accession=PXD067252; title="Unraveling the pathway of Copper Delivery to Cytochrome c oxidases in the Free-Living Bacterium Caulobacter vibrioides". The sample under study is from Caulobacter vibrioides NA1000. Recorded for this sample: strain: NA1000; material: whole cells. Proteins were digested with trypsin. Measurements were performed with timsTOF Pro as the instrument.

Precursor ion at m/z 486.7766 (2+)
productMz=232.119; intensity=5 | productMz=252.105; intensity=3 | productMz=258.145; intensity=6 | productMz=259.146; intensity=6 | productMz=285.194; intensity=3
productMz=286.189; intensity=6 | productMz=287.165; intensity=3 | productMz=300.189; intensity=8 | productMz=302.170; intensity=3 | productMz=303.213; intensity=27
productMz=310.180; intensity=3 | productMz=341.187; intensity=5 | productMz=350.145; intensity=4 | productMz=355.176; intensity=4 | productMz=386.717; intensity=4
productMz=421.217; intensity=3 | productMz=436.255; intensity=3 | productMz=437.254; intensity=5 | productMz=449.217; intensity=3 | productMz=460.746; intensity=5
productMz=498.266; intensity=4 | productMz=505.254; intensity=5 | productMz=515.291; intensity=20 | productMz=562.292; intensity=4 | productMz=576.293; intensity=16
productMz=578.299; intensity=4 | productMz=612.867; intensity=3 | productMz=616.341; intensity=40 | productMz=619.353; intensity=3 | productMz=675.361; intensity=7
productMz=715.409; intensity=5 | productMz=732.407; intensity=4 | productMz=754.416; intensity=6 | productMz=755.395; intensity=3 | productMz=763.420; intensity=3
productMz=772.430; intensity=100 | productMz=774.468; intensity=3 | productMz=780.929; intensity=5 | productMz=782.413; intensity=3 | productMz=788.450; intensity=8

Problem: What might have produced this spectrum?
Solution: TVGVTPDKR
Est. probability: 99%
Could also be: -

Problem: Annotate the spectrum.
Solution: 258.145 -> b3; 286.189 -> y2-17; 303.213 -> y2; 386.717 -> y7^2; 436.255 -> y8^2; 498.266 -> y4-17; 515.291 -> y4; 616.341 -> y5; 715.409 -> y6; 754.416 -> y7-18; 755.395 -> y7-17; 772.430 -> y7

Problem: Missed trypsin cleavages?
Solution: Missed cleavages: 1; C-terminal to K8.

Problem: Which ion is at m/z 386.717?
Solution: The ion observed at m/z 386.717 is y7^2. It represents the last 7 residues (GVTPDKR), charge 2+.

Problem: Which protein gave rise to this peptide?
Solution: Dihydrolipoyl dehydrogenase (CCNA_00346, A0A0H3C3C8), residues 285 to 293.

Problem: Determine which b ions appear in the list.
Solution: b3.